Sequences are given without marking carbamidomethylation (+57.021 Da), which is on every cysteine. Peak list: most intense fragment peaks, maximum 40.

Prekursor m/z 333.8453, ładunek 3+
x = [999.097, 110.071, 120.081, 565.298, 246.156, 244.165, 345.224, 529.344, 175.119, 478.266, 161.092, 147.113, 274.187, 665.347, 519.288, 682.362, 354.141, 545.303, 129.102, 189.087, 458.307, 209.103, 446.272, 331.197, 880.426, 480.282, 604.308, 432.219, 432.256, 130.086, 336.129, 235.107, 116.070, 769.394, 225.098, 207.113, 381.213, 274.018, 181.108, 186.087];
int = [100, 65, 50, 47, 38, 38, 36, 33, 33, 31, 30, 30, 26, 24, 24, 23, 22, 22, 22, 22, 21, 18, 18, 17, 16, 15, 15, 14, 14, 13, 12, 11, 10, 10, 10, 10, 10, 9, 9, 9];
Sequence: DTHVTTAVR
Match probability: 99%
Monoisotopic mass: 998.5145 Da | Matched intensity: 24% | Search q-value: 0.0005 | Neutral mass: 998.514 Da
Fragment ions: 110.071 is imm(H), 175.119 is y1, 189.087 is a2, 274.187 is y2, 336.129 is b3-H2O, 345.224 is y3, 354.141 is b3, 446.272 is y4

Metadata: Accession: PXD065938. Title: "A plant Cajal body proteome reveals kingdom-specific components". The sample analysed here came from Nicotiana benthamiana. Conditions of this sample: material: leaf nuclear fractions and isolated Cajal bodies; extract: fluorescence-activated sorted nuclei and particles, crosslink reversed; method: label-free, Orbitrap Exploris 480, top20 HCD; pooled peak list. enzyme=trypsin. Fragment m/z values are singly charged equivalents where a charge could be assigned, and as recorded otherwise.